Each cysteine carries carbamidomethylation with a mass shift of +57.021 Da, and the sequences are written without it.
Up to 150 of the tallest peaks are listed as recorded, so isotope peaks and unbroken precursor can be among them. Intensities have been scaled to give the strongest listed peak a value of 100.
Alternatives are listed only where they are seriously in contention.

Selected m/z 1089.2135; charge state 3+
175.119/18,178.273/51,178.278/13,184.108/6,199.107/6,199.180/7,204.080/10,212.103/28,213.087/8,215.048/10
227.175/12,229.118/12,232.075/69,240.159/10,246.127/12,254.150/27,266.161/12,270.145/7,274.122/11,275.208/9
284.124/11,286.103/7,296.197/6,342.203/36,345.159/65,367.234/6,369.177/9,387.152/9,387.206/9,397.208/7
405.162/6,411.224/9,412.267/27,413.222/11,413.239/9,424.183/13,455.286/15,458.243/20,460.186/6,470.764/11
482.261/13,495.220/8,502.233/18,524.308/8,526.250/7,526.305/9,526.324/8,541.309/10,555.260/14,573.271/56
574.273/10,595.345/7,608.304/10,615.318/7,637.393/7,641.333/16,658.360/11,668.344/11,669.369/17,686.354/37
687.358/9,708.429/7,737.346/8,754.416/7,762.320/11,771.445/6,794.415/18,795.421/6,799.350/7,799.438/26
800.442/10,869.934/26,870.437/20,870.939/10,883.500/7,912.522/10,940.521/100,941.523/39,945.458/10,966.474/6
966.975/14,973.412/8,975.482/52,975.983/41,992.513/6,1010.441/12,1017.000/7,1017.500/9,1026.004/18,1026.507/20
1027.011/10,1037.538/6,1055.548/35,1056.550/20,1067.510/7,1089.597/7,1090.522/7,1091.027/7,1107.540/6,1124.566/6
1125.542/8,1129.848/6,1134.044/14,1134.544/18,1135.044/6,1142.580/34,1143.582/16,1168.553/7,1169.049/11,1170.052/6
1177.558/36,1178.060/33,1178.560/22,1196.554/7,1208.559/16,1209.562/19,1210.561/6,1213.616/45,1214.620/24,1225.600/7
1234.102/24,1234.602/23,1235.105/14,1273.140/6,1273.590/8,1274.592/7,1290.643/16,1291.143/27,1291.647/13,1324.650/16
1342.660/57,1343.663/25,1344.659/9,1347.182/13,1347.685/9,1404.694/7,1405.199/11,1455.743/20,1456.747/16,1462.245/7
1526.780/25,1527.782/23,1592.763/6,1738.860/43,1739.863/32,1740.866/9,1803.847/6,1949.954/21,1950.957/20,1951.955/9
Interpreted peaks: y2 +KK at 275.208; y3 +H at 412.267; y4 +E at 541.309; y5 +Q at 669.369; y7 +TI at 883.500; y8 +G at 940.521; y8(2+) at 470.764; y9 +N(+0.98) at 1055.548; y10 +S at 1142.580; y11 +A at 1213.616; y12 +E at 1342.660; y13 +I at 1455.743; y14 +A at 1526.780; y16 +PD at 1738.860; y16(2+) at 869.934; y18 +PN at 1949.954; y18(2+) at 975.482; y19(2+) +T at 1026.004; y21(2+) +SE at 1134.044; y22(2+) +S at 1177.558; y23(2+) +L at 1234.102; y24(2+) +L at 1290.643; y25(2+) +I at 1347.182; y26(2+) +D at 1404.694; b2 +AC at 232.075; b3 +I at 345.159; b4 +L at 458.243; b5 +D at 573.271; b6 +I at 686.354; b7 +L at 799.438; b8 +L at 912.522; y9-18 at 1037.538; y10-18 at 1124.566; y12-18 at 1324.650; y18-18(2+) at 966.474; y18-17(2+) at 966.975; y19-18(2+) at 1017.000; y22-18(2+) at 1168.553; y22-17(2+) at 1169.049; b5-18 at 555.260; b6-18 at 668.344; a2 at 204.080; a6 at 658.360; a7 at 771.445; int. PN-28 at 184.108; int. TP at 199.107; int. IL-28 at 199.180; int. PN at 212.103; int. PD at 213.087; int. IL at 227.175; int. LD at 229.118; int. CI-28 at 246.127; int. HK at 266.161; int. CI at 274.122; int. PDA at 284.124; int. ILD at 342.203; int. CIL at 387.206; int. PDAI at 397.208; int. SSET at 405.162; int. PNPD at 424.183; int. ILDI at 455.286; int. PNPDA at 495.220; int. CILD at 502.233; int. PDAIE at 526.250; int. PNPDAI at 608.304; b5 M+1 at 574.273; b6 M+1 at 687.358; b7 M+1 at 800.442; y16(2+) M+1 at 870.437; y16(2+) M+2 at 870.939; y8 M+1 at 941.523; y18(2+) M+1 at 975.983; y19-18(2+) M+1 at 1017.500; y19(2+) M+1 at 1026.507; y19(2+) M+2 at 1027.011; y9 M+1 at 1056.550; y21(2+) M+1 at 1134.544; y21(2+) M+2 at 1135.044; y10 M+1 at 1143.582; y22(2+) M+1 at 1178.060; y22(2+) M+2 at 1178.560; y11 M+1 at 1214.620; y23(2+) M+1 at 1234.602; y23(2+) M+2 at 1235.105; y24(2+) M+1 at 1291.143; y24(2+) M+2 at 1291.647; y12 M+1 at 1343.663; y12 M+2 at 1344.659; y25(2+) M+1 at 1347.685; y26(2+) M+1 at 1405.199; y13 M+1 at 1456.747; y14 M+1 at 1527.782; y16 M+1 at 1739.863; y16 M+2 at 1740.866; y18 M+1 at 1950.957; y18 M+2 at 1951.955
First choice: ACILDILLSSETPNPDAIEASN(+0.98)GTIQEHKK - very strong, 99%
Chemical formula: C139H229N37O51S
Calculated mass: 3264.6184 Da
Explained intensity: 78%
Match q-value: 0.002
Protein: DNA replication regulator SLD3 (SLD3, P53135)
Organism: Saccharomyces cerevisiae

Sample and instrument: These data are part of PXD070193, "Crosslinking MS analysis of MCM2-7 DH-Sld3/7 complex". organism=Saccharomyces cerevisiae. Crosslinking mass spectrometry was used to check the 3D organisation of the phosphorylated MCM2-7 double hexamer bound to Sld3-Sld7, especially the flexible Sld3/7 regions, in support of cryo-EM models. A single BS3-crosslinked preparation was digested and fractionated by size exclusion chromatography, and each fraction was analysed by LC-MS/MS, with some fractions injected twice. Sample details: run type: fraction series; material: purified MCM2-7 double hexamer-Sld3/Sld7 protein complex; treatment: BS3 crosslinking; dose: 5 mM BS3; extract: tryptic peptides, size exclusion enriched crosslinked peptides; fraction: SEC fraction 5. Digestion enzyme: trypsin. Which instrument? Orbitrap Fusion Lumos.